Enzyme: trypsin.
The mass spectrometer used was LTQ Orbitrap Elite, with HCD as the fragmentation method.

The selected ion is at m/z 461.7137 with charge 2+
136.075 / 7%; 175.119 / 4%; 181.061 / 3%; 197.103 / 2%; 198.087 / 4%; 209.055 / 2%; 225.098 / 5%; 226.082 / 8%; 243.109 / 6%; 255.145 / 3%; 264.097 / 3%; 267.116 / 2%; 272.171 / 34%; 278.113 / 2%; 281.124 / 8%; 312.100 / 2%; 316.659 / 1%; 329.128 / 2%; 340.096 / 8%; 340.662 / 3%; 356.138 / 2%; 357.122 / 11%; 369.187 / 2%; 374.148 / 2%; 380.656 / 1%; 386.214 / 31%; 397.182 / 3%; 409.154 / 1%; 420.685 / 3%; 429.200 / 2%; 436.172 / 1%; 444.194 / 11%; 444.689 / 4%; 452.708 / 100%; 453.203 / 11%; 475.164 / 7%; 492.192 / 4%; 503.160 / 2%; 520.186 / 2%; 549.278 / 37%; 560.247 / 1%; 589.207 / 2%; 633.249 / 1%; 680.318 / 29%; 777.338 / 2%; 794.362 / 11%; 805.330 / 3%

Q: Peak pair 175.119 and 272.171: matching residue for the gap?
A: With a residue mass of 97.053, proline (P) matches the gap of 97.052.

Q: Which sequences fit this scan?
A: QNMYNPR [0.99]

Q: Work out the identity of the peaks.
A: y1 = 175.12, y2 = 272.17, y3 = 386.21, y4 = 549.28, y5 = 680.32, y5^2 = 340.66, y6 = 794.36, b2 = 243.11, b3 = 374.15, y2-17 = 255.15, y3-17 = 369.19, y6-17 = 777.34, b2-18 = 225.10, b2-17 = 226.08, b3-18 = 356.14, b3-17 = 357.12, b4-17 = 520.19, b5-18 = 633.25, p-18^2 = 452.71, p-17^2 = 453.20, YN internal = 278.11, NMY internal = 409.15, imm Y = 136.08

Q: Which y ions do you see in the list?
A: y1, y2, y3, y4, y5 and y6.

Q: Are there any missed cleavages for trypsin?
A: Count: 0.